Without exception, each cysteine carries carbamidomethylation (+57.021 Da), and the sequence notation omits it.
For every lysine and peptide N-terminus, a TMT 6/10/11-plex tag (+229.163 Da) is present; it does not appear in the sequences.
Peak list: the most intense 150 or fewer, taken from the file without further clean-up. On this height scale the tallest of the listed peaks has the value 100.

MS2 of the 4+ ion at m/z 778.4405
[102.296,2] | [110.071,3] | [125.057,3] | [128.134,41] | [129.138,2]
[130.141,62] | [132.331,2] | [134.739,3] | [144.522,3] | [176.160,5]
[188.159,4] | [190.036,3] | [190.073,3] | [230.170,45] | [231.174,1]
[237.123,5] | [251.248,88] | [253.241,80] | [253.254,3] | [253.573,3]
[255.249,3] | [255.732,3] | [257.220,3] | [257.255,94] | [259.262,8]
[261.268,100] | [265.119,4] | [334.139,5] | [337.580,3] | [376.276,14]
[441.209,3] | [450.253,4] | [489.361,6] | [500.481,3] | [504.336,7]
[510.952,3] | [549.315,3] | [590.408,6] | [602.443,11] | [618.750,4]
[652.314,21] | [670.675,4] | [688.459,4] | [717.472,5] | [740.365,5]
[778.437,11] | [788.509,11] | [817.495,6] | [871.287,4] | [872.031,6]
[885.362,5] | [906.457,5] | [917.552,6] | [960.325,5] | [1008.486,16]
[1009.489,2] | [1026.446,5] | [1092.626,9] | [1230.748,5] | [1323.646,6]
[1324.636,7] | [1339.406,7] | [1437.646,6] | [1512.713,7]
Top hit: GYSDLQDKDQDKLEADLLK
Certainty: 0.90
Calculated monoisotopic mass: 3109.7318 Da
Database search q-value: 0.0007
Taxon: Mytilus galloprovincialis
Measured neutral mass: 3109.733 Da
Ions assigned: 130.141 (reporter), 230.170 (intact tag), 128.134 (reporter), 652.314 (b4), 1008.486 (b7), 376.276 (y1), 778.437 (precursor++++), 788.509 (y5), 602.443 (y3), 489.361 (y2), 917.552 (y6), 717.472 (y4), 450.253 (b2), 1009.489 (b7 iso1), 129.138 (reporter), 231.174 (intact tag iso1)

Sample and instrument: The sample material stems from Mytilus galloprovincialis. The sample: run type: fraction series; material: gills; mixed conditions: control, solvent control (acetone) and TDCPP 10 µg/L at 7 and 28 days; extract: high pH reversed-phase peptide fraction; fraction: fraction 4. Digest: trypsin. MS used: LTQ Orbitrap Elite.